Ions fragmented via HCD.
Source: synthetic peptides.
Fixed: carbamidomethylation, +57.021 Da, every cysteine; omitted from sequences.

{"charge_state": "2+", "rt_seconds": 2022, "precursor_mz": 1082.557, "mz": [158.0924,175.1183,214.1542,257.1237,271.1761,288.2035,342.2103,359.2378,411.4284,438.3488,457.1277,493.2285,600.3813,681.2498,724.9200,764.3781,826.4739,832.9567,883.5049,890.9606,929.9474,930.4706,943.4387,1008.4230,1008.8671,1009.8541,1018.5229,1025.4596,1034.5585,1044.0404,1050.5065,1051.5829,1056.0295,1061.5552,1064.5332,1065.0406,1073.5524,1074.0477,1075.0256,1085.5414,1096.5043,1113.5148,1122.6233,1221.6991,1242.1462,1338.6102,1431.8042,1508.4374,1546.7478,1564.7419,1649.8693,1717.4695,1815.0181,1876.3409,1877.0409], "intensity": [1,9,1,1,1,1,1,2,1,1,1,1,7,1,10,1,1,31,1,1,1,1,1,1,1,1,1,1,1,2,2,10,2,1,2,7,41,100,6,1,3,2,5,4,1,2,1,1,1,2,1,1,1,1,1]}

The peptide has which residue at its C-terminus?
Arginine, R.

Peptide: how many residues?
21 residues in total.

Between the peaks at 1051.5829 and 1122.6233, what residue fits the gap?
Between the peaks lies a gap of 71.0404, matching alanine (A), for which the residue mass is 71.0371.

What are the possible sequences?
QQQDSEARVAPAGPEAGLALR (confident, 99%)

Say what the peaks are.
158.0924 = y1-NH3, 175.1183 = y1, 257.1237 = b2, 271.1761 = y2-NH3, 288.2035 = y2, 342.2103 = y3-NH3, 359.2378 = y3, 600.3813 = y6, 724.9200 = y15^2+, 826.4739 = y8, 832.9567 = y17^2+, 883.5049 = y9, 929.9474 = b19-H2O^2+, 943.4387 = b8, 1018.5229 = y20^2+, 1025.4596 = b9-NH3, 1034.5585 = y11-NH3, 1051.5829 = y11, 1073.5524 = p-H2O^2+, 1074.0477 = p-NH3^2+, 1096.5043 = b10-NH3, 1113.5148 = b10, 1122.6233 = y12, 1221.6991 = y13, 1431.8042 = y15-NH3, 1546.7478 = b15-H2O, 1564.7419 = b15

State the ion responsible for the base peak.
The peak at m/z 1074.0477 is the ion p-NH3^2+, which here means the whole peptide after loss of ammonia.